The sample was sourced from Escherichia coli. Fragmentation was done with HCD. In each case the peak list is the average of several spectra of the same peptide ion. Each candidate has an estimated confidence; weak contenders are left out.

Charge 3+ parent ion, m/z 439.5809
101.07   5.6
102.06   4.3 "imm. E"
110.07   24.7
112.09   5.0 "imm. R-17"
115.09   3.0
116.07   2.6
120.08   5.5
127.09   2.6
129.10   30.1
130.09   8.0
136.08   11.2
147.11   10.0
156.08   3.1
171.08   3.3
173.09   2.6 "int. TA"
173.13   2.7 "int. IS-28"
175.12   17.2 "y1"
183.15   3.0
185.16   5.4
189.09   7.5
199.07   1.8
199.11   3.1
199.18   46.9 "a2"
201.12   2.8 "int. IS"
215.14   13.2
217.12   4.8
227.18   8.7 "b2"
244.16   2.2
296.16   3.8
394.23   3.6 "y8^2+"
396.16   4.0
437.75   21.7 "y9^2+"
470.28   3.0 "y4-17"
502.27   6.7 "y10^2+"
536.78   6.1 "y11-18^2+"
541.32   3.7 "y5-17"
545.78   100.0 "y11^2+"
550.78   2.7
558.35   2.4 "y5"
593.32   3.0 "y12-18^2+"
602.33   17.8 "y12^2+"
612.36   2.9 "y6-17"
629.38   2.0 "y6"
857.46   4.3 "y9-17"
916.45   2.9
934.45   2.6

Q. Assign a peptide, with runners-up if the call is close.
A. IISESGTAAGVRR (secure)

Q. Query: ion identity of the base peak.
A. The ion at m/z 545.78 is y11^2+, corresponding to the last 11 residues (SESGTAAGVRR), charge 2+.

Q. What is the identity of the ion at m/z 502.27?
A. The peak at m/z 502.27 is assigned to y10^2+, which represents the last 10 residues (ESGTAAGVRR), charge 2+.